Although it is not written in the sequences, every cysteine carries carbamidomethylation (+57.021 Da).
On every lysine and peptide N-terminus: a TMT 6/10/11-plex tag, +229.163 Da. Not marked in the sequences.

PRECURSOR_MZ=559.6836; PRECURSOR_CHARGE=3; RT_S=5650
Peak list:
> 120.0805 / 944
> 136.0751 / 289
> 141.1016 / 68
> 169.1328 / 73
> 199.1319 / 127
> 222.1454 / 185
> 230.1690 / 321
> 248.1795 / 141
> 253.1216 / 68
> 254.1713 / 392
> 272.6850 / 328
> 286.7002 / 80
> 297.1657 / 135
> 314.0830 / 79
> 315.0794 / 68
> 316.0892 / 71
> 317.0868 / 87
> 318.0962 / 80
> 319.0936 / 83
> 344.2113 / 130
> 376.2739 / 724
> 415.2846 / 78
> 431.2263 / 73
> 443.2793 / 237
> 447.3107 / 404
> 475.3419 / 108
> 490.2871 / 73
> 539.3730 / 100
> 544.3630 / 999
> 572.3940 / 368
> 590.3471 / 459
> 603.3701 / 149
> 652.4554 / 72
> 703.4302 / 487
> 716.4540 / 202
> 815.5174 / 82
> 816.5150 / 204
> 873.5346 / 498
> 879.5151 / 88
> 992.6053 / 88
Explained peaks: 376.2739: y1 | 447.3107: y2 | 544.3630: y3 | 272.6850: y3(2+) | 344.2113: b1 | 443.2793: b2 | 590.3471: b3 | 703.4302: b4 | 816.5150: b5 | 873.5346: b6 | 415.2846: a2 | 120.0805: Imm-F | 230.1690: intact tag
Proposed peptide: NVFLLGFIPAK [0.99]
Mods: only the fixed ones | Chemical formula: C77[13C]8H135N15[15N]2O17 | Calculated mass: 1676.0431 Da | Precursor error: -8.4 ppm | Explained intensity: 63% | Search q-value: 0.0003 | Protein's organism: Mus musculus | Order not fixed by the main ion series: F7-I8

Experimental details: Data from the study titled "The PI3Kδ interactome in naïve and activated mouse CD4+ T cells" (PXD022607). Origin (species): Mus musculus. The sample: material: CD4+ T cell blasts; extract: streptavidin affinity purification; mixed: p110δ-AviTag vs control pull-down, unstimulated vs TCR-stimulated. Proteins were cut into peptides with trypsin. For these measurements the instrument was Q Exactive Plus and fragmentation was done by HCD.